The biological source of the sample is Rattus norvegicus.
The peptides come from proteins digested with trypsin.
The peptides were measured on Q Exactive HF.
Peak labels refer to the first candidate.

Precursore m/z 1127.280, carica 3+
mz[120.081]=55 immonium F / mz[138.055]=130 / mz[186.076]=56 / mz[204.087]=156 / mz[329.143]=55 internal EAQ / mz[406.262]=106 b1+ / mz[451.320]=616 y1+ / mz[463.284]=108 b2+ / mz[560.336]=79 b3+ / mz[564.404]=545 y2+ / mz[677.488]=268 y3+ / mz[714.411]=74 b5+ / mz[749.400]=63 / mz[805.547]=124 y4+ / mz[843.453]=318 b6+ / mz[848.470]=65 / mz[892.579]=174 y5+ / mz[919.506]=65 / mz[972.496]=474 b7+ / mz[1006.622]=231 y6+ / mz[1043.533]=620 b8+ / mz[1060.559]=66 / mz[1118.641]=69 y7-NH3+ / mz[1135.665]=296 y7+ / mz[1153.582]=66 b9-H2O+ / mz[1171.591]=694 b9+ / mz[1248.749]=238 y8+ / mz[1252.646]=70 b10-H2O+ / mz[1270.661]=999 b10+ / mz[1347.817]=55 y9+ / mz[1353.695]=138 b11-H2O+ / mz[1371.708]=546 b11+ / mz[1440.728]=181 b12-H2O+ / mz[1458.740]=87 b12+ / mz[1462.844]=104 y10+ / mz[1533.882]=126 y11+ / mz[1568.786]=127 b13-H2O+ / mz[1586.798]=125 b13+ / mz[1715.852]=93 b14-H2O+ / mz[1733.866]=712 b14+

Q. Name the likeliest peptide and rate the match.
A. [+304.2071]-TGPPGEEAQVTSQFIADVIENSQIIK[+304.2071]
Confidence: near certain, 99%

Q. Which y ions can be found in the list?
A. y1, y2, y3, y4, y5, y6, y7, y8, y9, y10 and y11.

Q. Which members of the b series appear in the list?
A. b1, b2, b3, b5, b6, b7, b8, b9, b10, b11, b12, b13 and b14.

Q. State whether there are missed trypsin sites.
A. Count: 0.